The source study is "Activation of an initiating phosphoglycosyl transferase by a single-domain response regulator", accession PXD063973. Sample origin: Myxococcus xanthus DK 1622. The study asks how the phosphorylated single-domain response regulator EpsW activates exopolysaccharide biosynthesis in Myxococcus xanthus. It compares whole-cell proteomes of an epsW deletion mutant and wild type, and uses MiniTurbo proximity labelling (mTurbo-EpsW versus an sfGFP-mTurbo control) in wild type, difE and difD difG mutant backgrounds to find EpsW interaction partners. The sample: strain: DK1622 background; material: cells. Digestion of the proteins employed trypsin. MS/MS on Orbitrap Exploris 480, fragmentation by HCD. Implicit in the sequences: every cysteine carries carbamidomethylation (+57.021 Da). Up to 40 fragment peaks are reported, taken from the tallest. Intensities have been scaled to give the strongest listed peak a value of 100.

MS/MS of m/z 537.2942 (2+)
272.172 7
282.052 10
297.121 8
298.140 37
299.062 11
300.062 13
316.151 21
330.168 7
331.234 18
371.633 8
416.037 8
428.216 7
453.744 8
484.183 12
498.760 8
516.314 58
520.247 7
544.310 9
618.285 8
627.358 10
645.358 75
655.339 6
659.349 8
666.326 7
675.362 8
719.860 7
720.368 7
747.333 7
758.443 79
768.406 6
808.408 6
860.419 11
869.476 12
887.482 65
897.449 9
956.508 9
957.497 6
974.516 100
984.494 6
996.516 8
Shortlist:
- VSELEGQLAK (0.99)
Modifications: none | Elemental formula: C46H80N12O17 | Theoretical neutral mass: 1072.5764 Da | Mass error: -2.4 ppm | Explained intensity: 69% | Protein match: Uncharacterized protein (MXAN_7460, Q1CVK8) | Position in protein: 63-72 | Organism: Myxococcus xanthus | Neutral mass: 1072.574 Da
Peak annotations: 331.234 y3, 516.314 y5, 645.358 y6, 758.443 y7, 887.482 y8, 974.516 y9, 316.151 b3, 869.476 y8-18, 956.508 y9-18, 957.497 y9-17, 298.140 b3-18, 330.168 SEL internal, 428.216 LEGQ internal